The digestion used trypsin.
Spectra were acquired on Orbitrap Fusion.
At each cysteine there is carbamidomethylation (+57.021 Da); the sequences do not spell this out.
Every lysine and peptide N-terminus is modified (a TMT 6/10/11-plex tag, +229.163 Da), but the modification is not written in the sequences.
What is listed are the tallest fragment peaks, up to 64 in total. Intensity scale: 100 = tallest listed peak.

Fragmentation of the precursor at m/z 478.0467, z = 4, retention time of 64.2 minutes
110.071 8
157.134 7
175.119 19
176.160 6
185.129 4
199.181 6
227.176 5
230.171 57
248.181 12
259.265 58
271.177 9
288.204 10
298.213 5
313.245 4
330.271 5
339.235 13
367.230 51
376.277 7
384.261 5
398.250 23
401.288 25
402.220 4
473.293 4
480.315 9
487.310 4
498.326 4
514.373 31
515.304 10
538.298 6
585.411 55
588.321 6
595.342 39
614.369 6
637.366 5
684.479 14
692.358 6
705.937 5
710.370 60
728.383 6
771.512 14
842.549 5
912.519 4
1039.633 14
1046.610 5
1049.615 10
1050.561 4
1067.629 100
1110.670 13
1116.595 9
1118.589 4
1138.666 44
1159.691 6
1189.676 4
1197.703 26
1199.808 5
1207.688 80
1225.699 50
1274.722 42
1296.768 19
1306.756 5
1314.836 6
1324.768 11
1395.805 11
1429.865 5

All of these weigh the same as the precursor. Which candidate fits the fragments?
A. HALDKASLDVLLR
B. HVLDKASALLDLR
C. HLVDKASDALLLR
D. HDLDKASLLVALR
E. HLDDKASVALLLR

HLDDKASVALLLR, candidate E. b and y ions matched in the spectrum: 4 for A, 3 for B, 10 for C, 13 for D and 20 for E.

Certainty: 0.99
Matched peaks: y1 at 175.12, y2 at 288.20, y3 at 401.29, y4 at 514.37, y5 at 585.41, y6 at 684.48, y7 at 771.51, y8 at 842.55, y9 at 1199.81, y10 at 1314.84, y11 at 1429.87, b1 at 367.23, b2 at 480.32, b3 at 595.34, b4 at 710.37, b5 at 1067.63, b6 at 1138.67, b7 at 1225.70, b8 at 1324.77, b9 at 1395.81, y2-NH3 at 271.18, y3-NH3 at 384.26, b4-H2O at 692.36, b5-H2O at 1049.62, b7-H2O at 1207.69, b8-H2O at 1306.76, a1 at 339.24, a5 at 1039.63, a6 at 1110.67, a7 at 1197.70, a8 at 1296.77, AL-CO internal at 157.13, AL internal at 185.13, LL-CO internal at 199.18, LL internal at 227.18, ALL internal at 298.21, DK internal at 473.29, DDK internal at 588.32, immonium H at 110.07, whole tag at 230.17